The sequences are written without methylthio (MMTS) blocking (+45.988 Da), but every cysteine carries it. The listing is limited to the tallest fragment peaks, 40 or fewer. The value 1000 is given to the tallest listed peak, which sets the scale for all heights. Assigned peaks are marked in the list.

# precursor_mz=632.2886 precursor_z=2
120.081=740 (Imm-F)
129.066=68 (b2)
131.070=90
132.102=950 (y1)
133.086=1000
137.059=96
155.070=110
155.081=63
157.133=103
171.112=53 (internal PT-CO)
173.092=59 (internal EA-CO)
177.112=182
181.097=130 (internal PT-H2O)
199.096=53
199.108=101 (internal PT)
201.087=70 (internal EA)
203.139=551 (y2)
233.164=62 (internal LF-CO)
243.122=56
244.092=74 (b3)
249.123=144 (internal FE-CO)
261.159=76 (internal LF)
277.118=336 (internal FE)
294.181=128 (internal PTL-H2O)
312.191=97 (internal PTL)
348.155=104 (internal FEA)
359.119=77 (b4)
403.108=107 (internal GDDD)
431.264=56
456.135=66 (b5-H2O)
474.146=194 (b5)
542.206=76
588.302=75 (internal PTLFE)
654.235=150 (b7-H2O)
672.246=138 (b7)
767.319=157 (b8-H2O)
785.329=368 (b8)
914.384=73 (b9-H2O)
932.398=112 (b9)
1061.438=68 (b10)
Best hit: AGDDDPTLFEAL 99%
Calculated monoisotopic mass: 1262.5667 Da
Precursor mass error: -3.2 ppm
Bond coverage: 9 of 11
Termini: one end was not made by the enzyme

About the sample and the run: The biological material was derived from Marchantia polymorpha. The digestion used trypsin. Instrument and fragmentation method: Orbitrap Exploris 480, HCD.